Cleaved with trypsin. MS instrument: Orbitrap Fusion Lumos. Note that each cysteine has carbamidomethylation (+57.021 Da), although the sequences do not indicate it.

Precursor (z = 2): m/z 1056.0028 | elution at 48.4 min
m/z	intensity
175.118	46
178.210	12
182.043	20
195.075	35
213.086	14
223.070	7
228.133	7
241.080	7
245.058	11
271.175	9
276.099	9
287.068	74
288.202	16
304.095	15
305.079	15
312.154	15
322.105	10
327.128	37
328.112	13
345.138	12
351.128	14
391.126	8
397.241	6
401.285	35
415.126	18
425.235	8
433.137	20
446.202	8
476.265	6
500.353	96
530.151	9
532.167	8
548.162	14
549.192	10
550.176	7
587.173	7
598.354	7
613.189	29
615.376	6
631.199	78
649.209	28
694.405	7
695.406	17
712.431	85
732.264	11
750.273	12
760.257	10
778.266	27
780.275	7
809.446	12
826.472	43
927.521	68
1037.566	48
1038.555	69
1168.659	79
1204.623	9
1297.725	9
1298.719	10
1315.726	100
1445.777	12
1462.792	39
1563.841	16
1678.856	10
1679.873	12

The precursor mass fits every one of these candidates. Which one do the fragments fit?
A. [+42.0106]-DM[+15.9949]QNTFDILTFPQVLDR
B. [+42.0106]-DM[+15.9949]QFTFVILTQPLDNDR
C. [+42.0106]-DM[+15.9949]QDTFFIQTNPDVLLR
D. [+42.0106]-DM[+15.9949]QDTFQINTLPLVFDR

Option C, [+42.0106]-DM[+15.9949]QDTFFIQTNPDVLLR. Tally of matched b and y ions: 4 for A, 4 for B, 17 for C and 9 for D.

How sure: 85%
Peak identities:
y1	175.118
y2	288.202
y3	401.285
y4	500.353
y5	615.376
y6	712.431
y7	826.472
y8	927.521
y10	1168.659
y11	1315.726
y12	1462.792
y13	1563.841
y14	1678.856
b2	305.079
b3	433.137
b4	548.162
b5	649.209
y2-17	271.175
y5-17	598.354
y6-17	695.406
y7-17	809.446
y9-18	1037.566
y9-17	1038.555
y11-18	1297.725
y12-17	1445.777
b2-64	241.080
b2-18	287.068
b3-18	415.126
b4-18	530.151
b5-18	631.199
b6-18	778.266
internal-PD	213.086
internal-M[+15.9949]Q	276.099
internal-PDV	312.154
internal-NPD	327.128
internal-QDT	345.138
internal-M[+15.9949]QD	391.126
internal-PDVL	425.235
y11-18+i	1298.719
y14+i	1679.873